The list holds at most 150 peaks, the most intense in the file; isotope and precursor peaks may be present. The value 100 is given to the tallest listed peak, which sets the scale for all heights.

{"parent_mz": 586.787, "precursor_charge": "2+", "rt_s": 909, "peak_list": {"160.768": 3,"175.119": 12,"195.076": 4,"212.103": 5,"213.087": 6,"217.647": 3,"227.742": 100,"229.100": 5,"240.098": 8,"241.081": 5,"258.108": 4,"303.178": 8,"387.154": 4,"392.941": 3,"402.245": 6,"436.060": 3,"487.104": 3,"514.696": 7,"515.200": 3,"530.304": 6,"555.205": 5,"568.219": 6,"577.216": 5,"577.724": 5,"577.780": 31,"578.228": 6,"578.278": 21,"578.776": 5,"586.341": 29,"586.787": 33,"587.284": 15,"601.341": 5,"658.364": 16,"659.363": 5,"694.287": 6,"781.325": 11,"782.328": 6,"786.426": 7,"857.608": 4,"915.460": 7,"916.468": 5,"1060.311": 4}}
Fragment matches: 175.119 y1 +R, 303.178 y2 +Q, 402.245 y3 +V, 530.304 y4 +Q, 601.341 y5 +A, 658.364 y6 +G, 786.426 y7 +Q, 915.460 y8 +E, 258.108 b2 +QE, 387.154 b3 +E, 240.098 b2-H2O, 241.081 b2-NH3, 555.205 b5-NH3, 577.780 prec-H2O^2, 586.787 prec^2, 578.278 prec-H2O^2+i, 578.776 prec-H2O^2+2i, 587.284 prec^2+i, 659.363 y6+i, 916.468 y8+i
Peptide matches: {"QEEQGAQVQR": "almost certain, 99%"}
Modifications: none
Calculated monoisotopic mass: 1171.5582 Da
Matched intensity: 48%
Bonds covered: 8 of 9
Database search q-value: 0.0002
Measured neutral mass: 1171.559 Da
Order not shown by the fragments: Q1-E2

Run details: Proteins were proteolysed with trypsin. Fragmentation mode: HCD.